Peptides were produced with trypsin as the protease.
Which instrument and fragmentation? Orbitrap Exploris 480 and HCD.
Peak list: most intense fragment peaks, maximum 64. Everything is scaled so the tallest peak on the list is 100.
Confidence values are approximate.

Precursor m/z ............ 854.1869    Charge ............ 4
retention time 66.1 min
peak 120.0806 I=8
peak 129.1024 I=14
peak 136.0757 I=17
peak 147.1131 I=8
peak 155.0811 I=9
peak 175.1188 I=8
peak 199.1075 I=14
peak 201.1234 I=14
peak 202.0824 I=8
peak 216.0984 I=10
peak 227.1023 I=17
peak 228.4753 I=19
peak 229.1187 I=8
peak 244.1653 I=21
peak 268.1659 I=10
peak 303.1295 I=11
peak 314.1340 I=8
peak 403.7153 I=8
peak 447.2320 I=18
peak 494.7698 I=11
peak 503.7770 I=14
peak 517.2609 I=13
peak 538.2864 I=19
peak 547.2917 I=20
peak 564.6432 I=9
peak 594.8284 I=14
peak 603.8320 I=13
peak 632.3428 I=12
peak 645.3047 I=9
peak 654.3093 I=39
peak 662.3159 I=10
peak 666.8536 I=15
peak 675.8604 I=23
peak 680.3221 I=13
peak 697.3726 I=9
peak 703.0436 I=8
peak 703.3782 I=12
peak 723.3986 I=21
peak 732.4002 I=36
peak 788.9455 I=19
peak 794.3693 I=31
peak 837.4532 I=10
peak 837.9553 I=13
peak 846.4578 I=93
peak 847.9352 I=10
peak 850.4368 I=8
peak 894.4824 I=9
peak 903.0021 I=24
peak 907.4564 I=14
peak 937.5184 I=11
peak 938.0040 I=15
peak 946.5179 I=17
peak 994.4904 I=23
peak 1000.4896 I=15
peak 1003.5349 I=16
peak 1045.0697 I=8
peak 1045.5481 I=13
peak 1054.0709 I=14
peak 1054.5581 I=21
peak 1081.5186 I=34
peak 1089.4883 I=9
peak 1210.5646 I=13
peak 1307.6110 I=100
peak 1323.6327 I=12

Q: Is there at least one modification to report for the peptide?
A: No.

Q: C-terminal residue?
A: Lysine [K].

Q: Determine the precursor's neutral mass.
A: A neutral mass of 3412.718 Da follows from (m/z − 1.00728) × 4.

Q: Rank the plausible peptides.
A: {"KRPSAEHSLSIGSLLDISNTPESSINYGDTPK": 0.99}

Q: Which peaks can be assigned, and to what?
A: y1-H2O 129.1024, Imm-Y 136.0757, y1 147.1131, internal-TP 199.1075, internal-SL 201.1234, internal-SN 202.0824, internal-NT 216.0984, internal-PE 227.1023, internal-LD 229.1187, y2 244.1653, internal-SNT 303.1295, internal-PES 314.1340, b7++ 403.7153, b8++ 447.2320, b9-H2O++ 494.7698, b9++ 503.7770, y5 517.2609, b10-H2O++ 538.2864, b10++ 547.2917, b16+++ 564.6432, b11-H2O++ 594.8284, b11++ 603.8320, b12++ 632.3428, y12-H2O++ 645.3047, y12++ 654.3093, y6-H2O 662.3159, b13-H2O++ 666.8536, b13++ 675.8604, y6 680.3221, b20+++ 703.0436, b20+++ 13C 703.3782, b14-H2O++ 723.3986, b14++ 732.4002, b15++ 788.9455, y7 794.3693, b16-H2O++ 837.4532, b16-NH3++ 837.9553, b16++ 846.4578, b17-NH3++ 894.4824, b17++ 903.0021, y8 907.4564, b18-H2O++ 937.5184, b18-NH3++ 938.0040, b18++ 946.5179, y9 994.4904, b19++ 1003.5349, b20-H2O++ 1045.0697, b20-NH3++ 1045.5481, b20++ 1054.0709, y10 1081.5186, y11 1210.5646, y12 1307.6110